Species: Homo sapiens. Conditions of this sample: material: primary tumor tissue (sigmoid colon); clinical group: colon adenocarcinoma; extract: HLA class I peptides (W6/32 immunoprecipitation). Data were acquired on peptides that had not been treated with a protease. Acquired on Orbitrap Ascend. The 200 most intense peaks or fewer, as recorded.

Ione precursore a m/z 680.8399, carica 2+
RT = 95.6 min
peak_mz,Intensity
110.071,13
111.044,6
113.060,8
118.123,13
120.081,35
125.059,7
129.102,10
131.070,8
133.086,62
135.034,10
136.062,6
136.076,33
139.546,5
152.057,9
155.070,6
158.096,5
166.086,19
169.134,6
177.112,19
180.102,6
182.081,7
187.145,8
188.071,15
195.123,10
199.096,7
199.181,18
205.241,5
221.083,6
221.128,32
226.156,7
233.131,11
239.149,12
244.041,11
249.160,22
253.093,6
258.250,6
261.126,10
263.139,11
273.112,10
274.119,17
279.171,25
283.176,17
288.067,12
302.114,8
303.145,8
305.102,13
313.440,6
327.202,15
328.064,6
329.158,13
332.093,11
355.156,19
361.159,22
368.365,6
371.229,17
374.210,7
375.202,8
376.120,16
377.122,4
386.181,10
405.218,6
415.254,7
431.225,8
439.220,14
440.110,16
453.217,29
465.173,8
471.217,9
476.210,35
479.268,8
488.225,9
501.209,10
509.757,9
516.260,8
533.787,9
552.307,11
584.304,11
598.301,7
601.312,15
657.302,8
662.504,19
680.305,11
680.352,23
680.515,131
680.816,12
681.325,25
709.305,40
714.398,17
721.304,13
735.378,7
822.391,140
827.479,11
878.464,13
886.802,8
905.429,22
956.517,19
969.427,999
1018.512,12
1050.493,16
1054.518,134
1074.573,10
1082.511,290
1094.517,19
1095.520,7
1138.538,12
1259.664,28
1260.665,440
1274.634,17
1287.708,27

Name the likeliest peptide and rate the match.
TFHDHALM(ox)IIF
P(correct): 98%

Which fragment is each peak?
110.071 imm. H; 120.081 imm. F; 166.086 y1; 221.128 a2; 233.131 LM(ox)-CO internal; 253.093 HD internal; 261.126 LM(ox) internal; 279.171 y2; 355.156 b6 2+; 374.210 LM(ox)I internal; 386.181 b3; 476.210 b8-H2O 2+; 501.209 b4; 598.301 b10 2+; 709.305 b6; 822.391 b7; 905.429 b8-CH4SO; 969.427 b8; 1018.512 b9-CH4SO; 1054.518 a9; 1082.511 b9

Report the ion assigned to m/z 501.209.
At m/z 501.209 the ion is b4, which denotes the first 4 residues (TFHD), charge 1+.